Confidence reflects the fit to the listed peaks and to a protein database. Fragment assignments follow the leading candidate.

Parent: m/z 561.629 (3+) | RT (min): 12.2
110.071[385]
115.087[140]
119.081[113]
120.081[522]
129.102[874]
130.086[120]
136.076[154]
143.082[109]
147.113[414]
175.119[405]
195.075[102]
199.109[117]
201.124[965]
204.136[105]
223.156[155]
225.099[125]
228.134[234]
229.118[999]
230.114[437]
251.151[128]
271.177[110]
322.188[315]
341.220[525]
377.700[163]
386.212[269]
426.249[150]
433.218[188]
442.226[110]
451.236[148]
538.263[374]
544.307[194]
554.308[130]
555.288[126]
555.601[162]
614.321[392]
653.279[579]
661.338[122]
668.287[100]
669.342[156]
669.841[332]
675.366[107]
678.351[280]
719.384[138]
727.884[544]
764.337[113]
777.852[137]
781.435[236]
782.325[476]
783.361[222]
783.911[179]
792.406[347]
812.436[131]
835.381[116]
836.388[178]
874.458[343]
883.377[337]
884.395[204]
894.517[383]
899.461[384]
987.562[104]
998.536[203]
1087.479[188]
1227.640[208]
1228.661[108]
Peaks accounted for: 147.113 = y1 +K; 675.366 = y6; 812.436 = y7 +H; 899.461 = y8 +S; 998.536 = y9 +V; 1227.640 = y11 +TQ; 614.321 = y11^2; 678.351 = y12^2 +Q; 727.884 = y13^2 +V; 792.406 = y14^2 +E; 229.118 = b2 +VE; 129.102 = y1-H2O; 130.086 = y1-NH3; 555.288 = y10-NH3^2; 669.342 = y12-H2O^2; 669.841 = y12-NH3^2; 201.124 = a2; 110.071 = immonium H
Sequence: VEVQTQVSHNTEALK (0.99)
PTMs: none | Calculated monoisotopic mass: 1681.8635 Da | Matched intensity: 41% | Termini: one end was not made by the enzyme

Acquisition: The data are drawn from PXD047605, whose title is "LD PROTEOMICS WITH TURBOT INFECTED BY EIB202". Species: Scophthalmus maximus. Experimental condition: material: liver lipid droplets; time: 48 hours post-injection; treatment: PBS injection (control). The proteins were cleaved with trypsin. MS instrument: Q Exactive HF | fragmentation: HCD.